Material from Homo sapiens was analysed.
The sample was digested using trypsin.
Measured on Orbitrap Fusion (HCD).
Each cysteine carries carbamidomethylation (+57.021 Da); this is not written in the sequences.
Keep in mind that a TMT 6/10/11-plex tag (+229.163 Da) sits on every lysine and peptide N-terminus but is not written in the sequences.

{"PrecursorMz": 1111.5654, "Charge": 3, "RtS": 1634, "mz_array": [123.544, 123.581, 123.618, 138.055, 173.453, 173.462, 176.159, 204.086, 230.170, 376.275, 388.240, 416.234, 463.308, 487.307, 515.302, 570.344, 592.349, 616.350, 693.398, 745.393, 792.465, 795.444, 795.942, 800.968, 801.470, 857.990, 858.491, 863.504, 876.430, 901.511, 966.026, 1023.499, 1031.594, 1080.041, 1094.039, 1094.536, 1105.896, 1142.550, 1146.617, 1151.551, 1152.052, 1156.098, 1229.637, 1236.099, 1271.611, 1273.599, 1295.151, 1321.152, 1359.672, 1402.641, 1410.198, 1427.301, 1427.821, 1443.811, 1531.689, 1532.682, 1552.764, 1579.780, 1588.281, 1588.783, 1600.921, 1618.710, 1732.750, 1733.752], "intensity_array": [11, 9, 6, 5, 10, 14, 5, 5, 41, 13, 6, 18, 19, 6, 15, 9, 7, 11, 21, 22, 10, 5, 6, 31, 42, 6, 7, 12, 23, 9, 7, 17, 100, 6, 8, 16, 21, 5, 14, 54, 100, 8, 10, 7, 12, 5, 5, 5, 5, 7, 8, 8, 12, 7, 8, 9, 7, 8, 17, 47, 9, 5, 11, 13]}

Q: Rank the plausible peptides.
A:
#1 GEVTEMFSYEESNPKDPAAVTESK (99%)

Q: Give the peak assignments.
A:
ion	m/z
y1+	376.275
y2+	463.308
y3+	592.349
y4+	693.398
y5+	792.465
y6+	863.504
y8+	1031.594
y9+	1146.617
y11+	1600.921
y11++	800.968
y12++	857.990
y13++	901.511
y14++	966.026
b2+	416.234
b3+	515.302
b4+	616.350
b5+	745.393
b6+	876.430
b7+	1023.499
b9+	1273.599
b10+	1402.641
b11+	1531.689
b12+	1618.710
b13+	1732.750
b15++	1094.039
b16++	1151.551
b16-H2O++	1142.550
a2+	388.240
a3+	487.307
parent-NH3+++	1105.896
internal PKD	570.344
cleaved tag	230.170
y11++ 13C	801.470
y12++ 13C	858.491
b15++ 13C	1094.536
b16++ 13C	1152.052
b11+ 13C	1532.682
b13+ 13C	1733.752

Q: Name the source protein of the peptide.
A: Signal peptide peptidase (HM13, Q8TCT9), residues 338 to 361.

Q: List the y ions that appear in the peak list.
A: y1, y2, y3, y4, y5, y6, y8, y9, y11, y12, y13 and y14.